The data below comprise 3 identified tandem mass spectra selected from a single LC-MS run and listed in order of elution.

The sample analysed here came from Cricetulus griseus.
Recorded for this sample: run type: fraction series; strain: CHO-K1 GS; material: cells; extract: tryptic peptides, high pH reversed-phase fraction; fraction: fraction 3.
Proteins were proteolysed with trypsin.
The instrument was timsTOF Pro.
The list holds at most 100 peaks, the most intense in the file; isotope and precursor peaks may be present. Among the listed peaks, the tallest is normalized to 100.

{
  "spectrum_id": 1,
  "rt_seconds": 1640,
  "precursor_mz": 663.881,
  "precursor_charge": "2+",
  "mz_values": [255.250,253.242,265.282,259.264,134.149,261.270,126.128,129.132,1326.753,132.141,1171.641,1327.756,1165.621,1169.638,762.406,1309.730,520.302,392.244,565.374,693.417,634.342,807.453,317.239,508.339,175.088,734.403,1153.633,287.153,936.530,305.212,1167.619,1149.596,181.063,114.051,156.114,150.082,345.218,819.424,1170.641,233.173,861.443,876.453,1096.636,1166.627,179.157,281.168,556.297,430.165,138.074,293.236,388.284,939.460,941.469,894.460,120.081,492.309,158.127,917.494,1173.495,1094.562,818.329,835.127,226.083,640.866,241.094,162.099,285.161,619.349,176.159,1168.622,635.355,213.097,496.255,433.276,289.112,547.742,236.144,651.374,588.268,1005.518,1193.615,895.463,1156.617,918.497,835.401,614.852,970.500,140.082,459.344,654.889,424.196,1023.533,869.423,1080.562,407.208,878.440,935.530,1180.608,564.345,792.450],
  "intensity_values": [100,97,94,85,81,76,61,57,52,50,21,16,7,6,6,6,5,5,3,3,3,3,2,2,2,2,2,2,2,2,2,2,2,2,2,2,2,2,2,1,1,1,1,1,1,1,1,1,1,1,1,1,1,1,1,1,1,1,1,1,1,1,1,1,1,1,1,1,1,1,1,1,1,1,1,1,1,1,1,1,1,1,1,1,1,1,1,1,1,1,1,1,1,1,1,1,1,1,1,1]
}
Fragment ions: 508.339 (y(2) +GK[TMTpro]); 693.417 (y(4) +QG); 807.453 (y(5) +N); 935.530 (y(6) +Q); 392.244 (b(1) +[TMTpro]-S); 520.302 (b(2) +Q); 634.342 (b(3) +N); 762.406 (b(4) +Q); 819.424 (b(5) +G); 876.453 (b(6) +G); 492.309 (a(2)); 734.403 (a(4)); 1326.753 (parent); 305.212 (whole tag); 126.128 (reporter); 129.132 (reporter); 132.141 (reporter); 134.149 (reporter); 1327.756 (parent isotope)
Hits:
1. [TMTpro]-SQNQGGK[TMTpro] (highly likely)
Chemical formula: C43[13C]14H97N13[15N]4O18
Intensity explained: 38%
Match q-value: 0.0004
Neutral mass: 1325.747 Da
Specificity: one end was not made by the enzyme
Residues the ladder does not order: none

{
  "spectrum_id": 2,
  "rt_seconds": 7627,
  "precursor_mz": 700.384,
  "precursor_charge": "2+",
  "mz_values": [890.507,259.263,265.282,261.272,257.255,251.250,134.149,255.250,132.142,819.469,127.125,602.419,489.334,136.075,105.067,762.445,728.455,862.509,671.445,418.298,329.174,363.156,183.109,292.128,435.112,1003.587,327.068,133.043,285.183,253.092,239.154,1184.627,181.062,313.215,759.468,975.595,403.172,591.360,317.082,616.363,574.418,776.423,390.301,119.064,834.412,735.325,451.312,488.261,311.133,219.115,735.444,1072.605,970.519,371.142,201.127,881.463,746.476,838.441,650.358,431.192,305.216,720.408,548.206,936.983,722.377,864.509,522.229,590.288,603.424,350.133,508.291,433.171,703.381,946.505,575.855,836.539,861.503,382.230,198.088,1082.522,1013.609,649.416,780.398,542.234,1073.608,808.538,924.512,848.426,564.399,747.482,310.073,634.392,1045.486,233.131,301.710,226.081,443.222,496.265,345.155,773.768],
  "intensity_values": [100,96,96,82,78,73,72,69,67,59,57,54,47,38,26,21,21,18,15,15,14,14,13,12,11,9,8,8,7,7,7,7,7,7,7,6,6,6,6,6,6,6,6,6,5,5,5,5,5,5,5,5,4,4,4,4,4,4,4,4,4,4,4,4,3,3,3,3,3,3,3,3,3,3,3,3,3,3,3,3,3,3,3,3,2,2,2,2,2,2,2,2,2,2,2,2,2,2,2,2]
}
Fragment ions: 418.298 (b(1) +[TMTpro]-I); 489.334 (b(2) +A); 602.419 (b(3) +I); 762.445 (b(4) +C[Carbamidomethyl]); 819.469 (b(5) +G); 890.507 (b(6) +A); 1003.587 (b(7) +I); 292.128 (y(2)-H2O); 1072.605 (b(8)-H2O); 390.301 (a(1)); 574.418 (a(3)); 862.509 (a(6)); 975.595 (a(7)); 345.155 (internal AIC[Carbamidomethyl]); 133.043 (imm(C(cam))); 136.075 (imm(Y)); 305.216 (whole tag); 127.125 (reporter); 132.142 (reporter); 134.149 (reporter); 603.424 (b(3) isotope); 1073.608 (b(8)-H2O isotope)
Hits:
1. [TMTpro]-IAIC[Carbamidomethyl]GAISQY (almost certain)
Chemical formula: C56[13C]7H103N13[15N]2O18S
Intensity explained: 42%
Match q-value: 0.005
Neutral mass: 1398.753 Da
Specificity: one end was not made by the enzyme
Residues the ladder does not order: S8-Y10

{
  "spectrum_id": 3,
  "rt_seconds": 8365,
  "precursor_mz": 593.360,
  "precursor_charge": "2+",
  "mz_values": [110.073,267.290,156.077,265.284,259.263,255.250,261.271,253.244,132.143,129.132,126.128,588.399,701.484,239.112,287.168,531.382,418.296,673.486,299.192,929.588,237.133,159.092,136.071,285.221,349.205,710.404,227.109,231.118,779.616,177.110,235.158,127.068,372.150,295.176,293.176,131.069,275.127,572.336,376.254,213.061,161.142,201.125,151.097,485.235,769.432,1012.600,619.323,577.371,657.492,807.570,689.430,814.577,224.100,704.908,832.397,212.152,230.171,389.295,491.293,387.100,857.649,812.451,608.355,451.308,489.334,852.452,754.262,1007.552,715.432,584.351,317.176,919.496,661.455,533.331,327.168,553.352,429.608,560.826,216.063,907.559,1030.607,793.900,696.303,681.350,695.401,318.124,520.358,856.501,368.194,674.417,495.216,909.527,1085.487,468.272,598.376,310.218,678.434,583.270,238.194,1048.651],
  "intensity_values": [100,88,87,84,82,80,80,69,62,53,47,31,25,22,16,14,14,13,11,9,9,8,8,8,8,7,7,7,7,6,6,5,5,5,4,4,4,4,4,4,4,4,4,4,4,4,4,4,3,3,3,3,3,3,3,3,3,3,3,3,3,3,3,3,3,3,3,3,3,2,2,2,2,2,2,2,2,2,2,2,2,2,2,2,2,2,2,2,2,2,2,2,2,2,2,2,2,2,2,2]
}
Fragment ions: 156.077 (y(1) +H); 372.150 (y(3) +DT); 485.235 (y(4) +L); 418.296 (b(1) +[TMTpro]-I); 531.382 (b(2) +L); 588.399 (b(3) +G); 701.484 (b(4) +L); 814.577 (b(5) +L); 929.588 (b(6) +D); 239.112 (y(2)-H2O); 673.486 (a(4)); 584.351 (parent-H2O++); 110.073 (imm(H)); 126.128 (reporter); 129.132 (reporter); 132.143 (reporter)
Hits:
1. [TMTpro]-ILGLLDTH (almost certain)
Chemical formula: C48[13C]7H93N11[15N]2O15
Intensity explained: 39%
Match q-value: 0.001
Neutral mass: 1184.705 Da
Specificity: one end was not made by the enzyme
Residues the ladder does not order: none